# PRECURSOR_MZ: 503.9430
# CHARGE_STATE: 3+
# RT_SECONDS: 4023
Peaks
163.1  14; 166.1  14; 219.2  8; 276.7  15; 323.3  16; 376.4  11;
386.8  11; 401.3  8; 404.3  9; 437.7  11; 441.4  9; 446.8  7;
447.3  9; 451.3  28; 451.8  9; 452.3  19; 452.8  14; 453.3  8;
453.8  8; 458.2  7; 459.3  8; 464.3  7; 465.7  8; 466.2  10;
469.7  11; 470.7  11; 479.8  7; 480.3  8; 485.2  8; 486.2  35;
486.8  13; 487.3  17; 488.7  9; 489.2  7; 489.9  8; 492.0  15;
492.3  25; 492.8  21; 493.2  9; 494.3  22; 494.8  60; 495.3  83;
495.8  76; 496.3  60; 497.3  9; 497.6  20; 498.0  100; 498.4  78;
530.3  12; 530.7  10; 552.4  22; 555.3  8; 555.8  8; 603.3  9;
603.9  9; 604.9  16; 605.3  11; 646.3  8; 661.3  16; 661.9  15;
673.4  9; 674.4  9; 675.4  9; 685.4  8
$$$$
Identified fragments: [(451.3, "y1"), (552.4, "y2"), (555.3, "y7(2+)"), (604.9, "y8(2+)"), (661.3, "y9(2+)"), (401.3, "b4"), (479.8, "b9(2+)"), (530.3, "b10(2+)"), (498.0, "p-H2O(3+)")]
What it could be:
  STLVGHDTFTK[+304.2054] (confidence 98%)
PTMs: an iTRAQ 8-plex tag on K11; Formula: C60[13C]7H108N17[15N]O21; Precursor error: -4.6 ppm; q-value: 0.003; Protein match: Streptavidin (P22629); Species: Streptomyces avidinii; Measured neutral mass: 1508.807 Da

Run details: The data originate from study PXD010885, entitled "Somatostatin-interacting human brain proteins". Sample origin: Homo sapiens. The sample: material: brain frontal lobe extract; clinical group: non-dementia postmortem; extract: streptavidin affinity capture eluate with biotinylated somatostatin peptide baits; mixed baits: SST28, SST14, SST14Δ7–10 control. Peptides were generated by digestion with trypsin. Instrument and fragmentation method: Orbitrap Fusion ETD, CID. Low-resolution MS/MS; allow 0.5 m/z on fragment masses.